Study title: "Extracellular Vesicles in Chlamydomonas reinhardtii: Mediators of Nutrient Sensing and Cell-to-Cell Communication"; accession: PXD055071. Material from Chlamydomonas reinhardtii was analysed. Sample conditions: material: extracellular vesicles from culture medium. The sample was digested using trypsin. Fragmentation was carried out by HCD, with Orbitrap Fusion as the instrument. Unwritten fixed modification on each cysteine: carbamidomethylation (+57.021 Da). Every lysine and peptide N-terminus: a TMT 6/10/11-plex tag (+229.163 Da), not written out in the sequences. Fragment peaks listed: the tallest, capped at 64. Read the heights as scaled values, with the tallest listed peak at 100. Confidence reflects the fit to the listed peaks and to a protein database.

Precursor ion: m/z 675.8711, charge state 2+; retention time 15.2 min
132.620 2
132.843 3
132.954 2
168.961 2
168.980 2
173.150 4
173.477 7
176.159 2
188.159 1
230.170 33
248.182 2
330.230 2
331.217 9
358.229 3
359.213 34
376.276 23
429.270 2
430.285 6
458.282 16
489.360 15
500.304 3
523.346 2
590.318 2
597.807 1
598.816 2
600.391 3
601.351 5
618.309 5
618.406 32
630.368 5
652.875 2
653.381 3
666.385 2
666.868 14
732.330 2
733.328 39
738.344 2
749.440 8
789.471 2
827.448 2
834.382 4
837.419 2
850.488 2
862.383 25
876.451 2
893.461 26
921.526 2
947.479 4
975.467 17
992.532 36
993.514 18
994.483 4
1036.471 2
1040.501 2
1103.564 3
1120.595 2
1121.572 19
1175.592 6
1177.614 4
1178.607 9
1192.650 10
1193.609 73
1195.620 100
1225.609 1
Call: EVCDELK
Confidence: 98%
Modifications: only the fixed ones | Chemical formula: C52[13C]8H101N11[15N]2O19S | Monoisotopic mass: 1349.7266 Da | Precursor mass error: +0.7 ppm | Explained intensity: 45% | Bonds covered: 6 of 6 | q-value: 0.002 | From protein: Calcium-transporting ATPase (CHLRE_12g505350v5, A0A2K3D2Z5) | Residues: 413-419 | Species: Chlamydomonas reinhardtii | Observed mass: 1349.728 Da
Peak labels:
132.620 2 ?
132.843 3 ?
132.954 2 ?
168.961 2 ?
168.980 2 ?
173.150 4 ?
173.477 7 ?
176.159 2 ?
188.159 1 ?
230.170 33 tag ion
248.182 2 ?
330.230 2 ?
331.217 9 a1
358.229 3 ?
359.213 34 b1
376.276 23 y1
429.270 2 ?
430.285 6 a2
458.282 16 b2
489.360 15 y2
500.304 3 ?
523.346 2 ?
590.318 2 a3
597.807 1 ?
598.816 2 ?
600.391 3 y3-H2O
601.351 5 ?
618.309 5 b3
618.406 32 y3
630.368 5 ?
652.875 2 ?
653.381 3 ?
666.385 2 ?
666.868 14 parent-H2O++
732.330 2 ?
733.328 39 ?
738.344 2 ?
749.440 8 ?
789.471 2 ?
827.448 2 ?
834.382 4 a5
837.419 2 ?
850.488 2 ?
862.383 25 b5
876.451 2 ?
893.461 26 y5
921.526 2 ?
947.479 4 ?
975.467 17 b6
992.532 36 y6
993.514 18 ?
994.483 4 ?
1036.471 2 ?
1040.501 2 ?
1103.564 3 ?
1120.595 2 ?
1121.572 19 ?
1175.592 6 ?
1177.614 4 ?
1178.607 9 ?
1192.650 10 ?
1193.609 73 ?
1195.620 100 ?
1225.609 1 ?